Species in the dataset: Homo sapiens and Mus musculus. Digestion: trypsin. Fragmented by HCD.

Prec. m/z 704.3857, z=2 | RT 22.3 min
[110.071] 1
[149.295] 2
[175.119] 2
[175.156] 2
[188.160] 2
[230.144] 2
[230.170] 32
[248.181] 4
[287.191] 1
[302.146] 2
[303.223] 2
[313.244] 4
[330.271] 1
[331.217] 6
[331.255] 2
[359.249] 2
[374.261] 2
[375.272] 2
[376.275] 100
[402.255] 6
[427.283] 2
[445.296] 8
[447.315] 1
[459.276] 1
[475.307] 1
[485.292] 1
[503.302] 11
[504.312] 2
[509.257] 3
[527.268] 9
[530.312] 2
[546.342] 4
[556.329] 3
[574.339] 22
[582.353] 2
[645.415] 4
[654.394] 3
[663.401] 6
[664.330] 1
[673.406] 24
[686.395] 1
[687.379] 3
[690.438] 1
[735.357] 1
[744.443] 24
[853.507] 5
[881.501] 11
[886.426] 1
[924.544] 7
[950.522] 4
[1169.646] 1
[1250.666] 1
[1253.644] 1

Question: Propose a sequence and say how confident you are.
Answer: (+229.16)-TATAVAHC(+47.98)K(+229.16) (confidence 90%)

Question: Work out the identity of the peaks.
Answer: imm H at 110.071, tag ion at 230.170, a1 at 303.223, b1 at 331.217, y1-NH3 at 359.249, a2 at 374.261, y1 at 376.275, b2 at 402.255, a3 at 475.307, b3-H2O at 485.292, b3 at 503.302, y2-H2O at 509.257, y2 at 527.268, a4 at 546.342, b4-H2O at 556.329, b4 at 574.339, a5 at 645.415, y3 at 664.330, b5 at 673.406, y4 at 735.357, b6 at 744.443, a7 at 853.507, b7 at 881.501

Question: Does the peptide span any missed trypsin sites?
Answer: Zero.

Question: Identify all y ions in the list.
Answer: y1, y2, y3 and y4.

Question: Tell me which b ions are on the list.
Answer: b1, b2, b3, b4, b5, b6 and b7.

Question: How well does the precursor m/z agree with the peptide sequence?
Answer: Expected m/z 704.3869; deviation -1.8 ppm.